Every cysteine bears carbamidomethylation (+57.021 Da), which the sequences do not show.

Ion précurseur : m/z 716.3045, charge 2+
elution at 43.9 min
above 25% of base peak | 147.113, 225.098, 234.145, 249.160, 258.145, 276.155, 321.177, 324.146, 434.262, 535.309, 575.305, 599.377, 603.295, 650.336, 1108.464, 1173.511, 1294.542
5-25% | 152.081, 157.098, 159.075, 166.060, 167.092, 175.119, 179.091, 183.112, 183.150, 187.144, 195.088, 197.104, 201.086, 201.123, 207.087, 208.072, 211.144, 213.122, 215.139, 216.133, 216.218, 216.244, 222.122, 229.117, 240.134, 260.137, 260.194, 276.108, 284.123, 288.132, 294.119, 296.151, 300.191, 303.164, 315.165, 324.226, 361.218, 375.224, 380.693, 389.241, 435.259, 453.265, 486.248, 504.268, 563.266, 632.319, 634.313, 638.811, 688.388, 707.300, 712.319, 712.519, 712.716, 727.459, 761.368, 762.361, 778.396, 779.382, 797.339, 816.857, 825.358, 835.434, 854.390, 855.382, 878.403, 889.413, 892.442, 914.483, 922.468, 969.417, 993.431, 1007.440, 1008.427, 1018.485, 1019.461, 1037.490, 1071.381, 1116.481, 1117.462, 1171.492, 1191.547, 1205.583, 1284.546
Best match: HWDDCELN[Deamidated]VSR (confidence 75%)
Identified fragments: y1 = 175.119; a2 = 296.151; b2 = 324.146; y3 = 361.218; precursor-H2O++ = 707.300; y7 = 878.403; y8 = 993.431; b8 = 1071.381; y9 = 1108.464; y10 = 1294.542

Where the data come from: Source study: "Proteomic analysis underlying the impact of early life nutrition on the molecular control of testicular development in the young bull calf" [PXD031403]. The origin of the sample is Bos taurus. Sample details: material: testes parenchyma. Proteins were cut into peptides with trypsin. Note that the data were acquired on Q Exactive with HCD fragmentation.